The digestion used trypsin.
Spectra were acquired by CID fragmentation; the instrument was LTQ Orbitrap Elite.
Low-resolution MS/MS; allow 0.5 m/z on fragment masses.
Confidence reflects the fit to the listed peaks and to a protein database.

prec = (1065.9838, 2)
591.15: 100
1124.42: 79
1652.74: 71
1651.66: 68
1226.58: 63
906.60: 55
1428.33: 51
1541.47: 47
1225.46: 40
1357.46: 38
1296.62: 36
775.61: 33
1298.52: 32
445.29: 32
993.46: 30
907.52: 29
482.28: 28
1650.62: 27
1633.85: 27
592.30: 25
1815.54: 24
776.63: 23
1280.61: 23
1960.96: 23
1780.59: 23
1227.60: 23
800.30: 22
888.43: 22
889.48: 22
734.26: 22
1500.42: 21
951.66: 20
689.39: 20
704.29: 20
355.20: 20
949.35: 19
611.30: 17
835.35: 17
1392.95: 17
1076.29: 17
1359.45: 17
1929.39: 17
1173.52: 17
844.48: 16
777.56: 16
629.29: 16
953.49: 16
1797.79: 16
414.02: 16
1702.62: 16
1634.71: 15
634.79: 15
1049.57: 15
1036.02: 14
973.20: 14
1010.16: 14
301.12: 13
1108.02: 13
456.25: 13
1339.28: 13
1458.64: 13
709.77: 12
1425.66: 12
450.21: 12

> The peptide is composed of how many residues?
Number of residues: 19.

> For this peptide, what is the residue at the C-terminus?
Lysine, i.e. K.

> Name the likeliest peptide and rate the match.
TSYEPQEATSMMALC[+57.0215]INGK
Reliability: 99%

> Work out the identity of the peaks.
591.15: y5, 1124.42: y10, 906.60: y8, 1225.46: y11 or b11, 1296.62: y12, 775.61: y7, 907.52: y8 iso1, 1650.62: y15, 592.30: y5 iso1, 888.43: b8-H2O or y8-H2O, 689.39: b6-NH3, 704.29: y6, 835.35: b7, 1076.29: b10-H2O, 301.12: y3-NH3, 1425.66: y13

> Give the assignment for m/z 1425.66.
m/z 1425.66 is labelled y13, which refers to the last 13 residues (EATSMMALCINGK), charge 1+.

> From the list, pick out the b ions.
b7.